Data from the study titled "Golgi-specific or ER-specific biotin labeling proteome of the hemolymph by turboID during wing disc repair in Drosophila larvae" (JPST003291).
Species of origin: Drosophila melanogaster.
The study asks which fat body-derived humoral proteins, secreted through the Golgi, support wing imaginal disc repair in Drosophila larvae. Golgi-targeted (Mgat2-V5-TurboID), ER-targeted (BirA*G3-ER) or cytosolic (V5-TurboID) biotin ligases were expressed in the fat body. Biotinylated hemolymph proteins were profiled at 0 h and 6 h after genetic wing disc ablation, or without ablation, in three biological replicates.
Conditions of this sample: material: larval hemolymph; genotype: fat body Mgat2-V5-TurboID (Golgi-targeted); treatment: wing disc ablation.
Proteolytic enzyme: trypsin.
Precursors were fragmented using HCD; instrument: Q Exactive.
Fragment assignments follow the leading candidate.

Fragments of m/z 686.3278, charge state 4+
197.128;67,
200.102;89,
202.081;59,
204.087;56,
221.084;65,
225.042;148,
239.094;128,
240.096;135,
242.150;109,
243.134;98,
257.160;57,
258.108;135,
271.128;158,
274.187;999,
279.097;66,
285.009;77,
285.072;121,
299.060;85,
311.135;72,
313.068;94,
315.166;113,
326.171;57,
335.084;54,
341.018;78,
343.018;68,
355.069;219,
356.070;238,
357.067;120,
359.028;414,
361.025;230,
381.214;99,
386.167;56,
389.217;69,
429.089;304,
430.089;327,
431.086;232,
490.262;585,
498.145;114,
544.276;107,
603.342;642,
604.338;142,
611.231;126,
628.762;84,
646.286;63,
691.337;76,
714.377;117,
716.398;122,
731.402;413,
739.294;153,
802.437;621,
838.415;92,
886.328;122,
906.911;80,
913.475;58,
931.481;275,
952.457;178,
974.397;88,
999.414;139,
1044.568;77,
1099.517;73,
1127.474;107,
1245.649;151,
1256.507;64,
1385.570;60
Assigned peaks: y2 (274.187); y3 (389.217); y4 (490.262); y5 (603.342); y6 (731.402); y7 (802.437); y8 (931.481); y9 (1044.568); y11 (1245.649); b2 (313.068); b4 (498.145); b5 (611.231); b6 (739.294); b7 (886.328); b8 (999.414); b9 (1127.474); b10 (1256.507); y2-17 (257.160); y6-17 (714.377); y8-18 (913.475); a2 (285.072); internal-AQ (200.102); internal-SN (202.081); internal-QE-18 (240.096); internal-QL (242.150); internal-LE (243.134); internal-QE (258.108); internal-ISN (315.166); internal-C[+45.9877]GQ (335.084); internal-QEQ (386.167)
Suggested sequence: YC[+45.9877]GQLQM[+15.9949]IQEQISNLEAQITDVR (fairly high)
Protein match: Keratin, type I cytoskeletal 9 (KRT9, P35527)
Observed mass: 2741.282 Da